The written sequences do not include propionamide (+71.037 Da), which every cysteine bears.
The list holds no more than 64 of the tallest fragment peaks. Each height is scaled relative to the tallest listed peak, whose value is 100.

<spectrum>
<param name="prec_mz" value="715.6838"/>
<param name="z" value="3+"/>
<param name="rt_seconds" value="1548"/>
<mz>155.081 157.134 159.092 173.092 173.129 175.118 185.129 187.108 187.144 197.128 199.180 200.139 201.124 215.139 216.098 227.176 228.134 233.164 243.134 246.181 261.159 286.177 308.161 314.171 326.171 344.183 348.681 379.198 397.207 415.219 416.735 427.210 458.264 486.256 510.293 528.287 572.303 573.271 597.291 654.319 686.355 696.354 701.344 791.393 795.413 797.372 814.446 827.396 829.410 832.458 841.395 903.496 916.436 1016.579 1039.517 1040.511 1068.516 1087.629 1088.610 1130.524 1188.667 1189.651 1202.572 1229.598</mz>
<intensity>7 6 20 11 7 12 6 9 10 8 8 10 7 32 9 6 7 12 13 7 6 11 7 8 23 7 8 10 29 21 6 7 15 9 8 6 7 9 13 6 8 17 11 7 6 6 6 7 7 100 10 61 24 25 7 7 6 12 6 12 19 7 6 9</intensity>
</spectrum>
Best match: TP(ox)EVTCVVVDVSQENPDVK
Est. probability: 0.30
Ion assignments:
187.11 a2
246.18 y2
344.18 y3-NH3
458.26 y4
572.30 y5
701.34 y6
829.41 y7
916.44 b8
1130.52 b10
1229.60 b11

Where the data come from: The digesting enzyme was trypsin. Fragment spectra were generated by HCD and measured on Orbitrap Exploris 240.